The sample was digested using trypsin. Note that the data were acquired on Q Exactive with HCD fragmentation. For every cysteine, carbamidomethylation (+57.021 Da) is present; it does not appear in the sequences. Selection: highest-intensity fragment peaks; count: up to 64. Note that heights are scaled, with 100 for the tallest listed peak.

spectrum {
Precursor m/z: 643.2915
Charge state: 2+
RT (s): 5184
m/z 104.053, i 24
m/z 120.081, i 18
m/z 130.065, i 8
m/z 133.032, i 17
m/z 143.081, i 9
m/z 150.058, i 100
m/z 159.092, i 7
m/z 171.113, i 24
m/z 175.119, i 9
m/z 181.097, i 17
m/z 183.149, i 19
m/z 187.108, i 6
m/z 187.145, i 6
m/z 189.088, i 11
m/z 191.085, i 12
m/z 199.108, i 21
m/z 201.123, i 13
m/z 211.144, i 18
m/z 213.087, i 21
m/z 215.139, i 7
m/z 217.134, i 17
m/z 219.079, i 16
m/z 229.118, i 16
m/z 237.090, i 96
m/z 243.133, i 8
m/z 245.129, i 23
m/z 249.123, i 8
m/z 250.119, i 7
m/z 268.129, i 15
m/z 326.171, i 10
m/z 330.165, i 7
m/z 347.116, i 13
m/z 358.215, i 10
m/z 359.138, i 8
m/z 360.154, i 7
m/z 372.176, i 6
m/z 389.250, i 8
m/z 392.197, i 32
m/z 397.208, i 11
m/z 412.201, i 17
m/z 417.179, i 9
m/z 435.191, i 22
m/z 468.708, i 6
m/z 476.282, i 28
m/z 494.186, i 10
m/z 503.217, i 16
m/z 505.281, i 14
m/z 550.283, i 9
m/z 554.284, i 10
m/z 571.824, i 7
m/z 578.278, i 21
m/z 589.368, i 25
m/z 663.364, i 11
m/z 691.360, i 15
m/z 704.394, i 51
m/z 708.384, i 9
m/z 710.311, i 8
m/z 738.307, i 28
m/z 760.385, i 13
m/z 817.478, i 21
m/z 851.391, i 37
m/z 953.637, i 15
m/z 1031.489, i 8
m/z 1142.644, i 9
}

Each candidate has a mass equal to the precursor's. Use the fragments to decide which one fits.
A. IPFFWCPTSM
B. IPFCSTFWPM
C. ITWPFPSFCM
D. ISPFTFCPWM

The answer is A, IPFFWCPTSM. The matched b and y ions number 8 for A, 3 for B, 2 for C and 2 for D.

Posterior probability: 99%
Assigned peaks: y1 = 150.058, y2 = 237.090, y4 = 435.191, b2 = 211.144, b3 = 358.215, b4 = 505.281, b5 = 691.360, b6 = 851.391, y2-H2O = 219.079, y4-H2O = 417.179, b8-H2O = 1031.489, a2 = 183.149, a5 = 663.364, int(CPT) = 359.138, int(PFF) = 392.197, int(FWC) = 494.186, int(PFFW) = 578.278, int(PFFWC) = 738.307, imm M = 104.053, imm F = 120.081, imm W = 159.092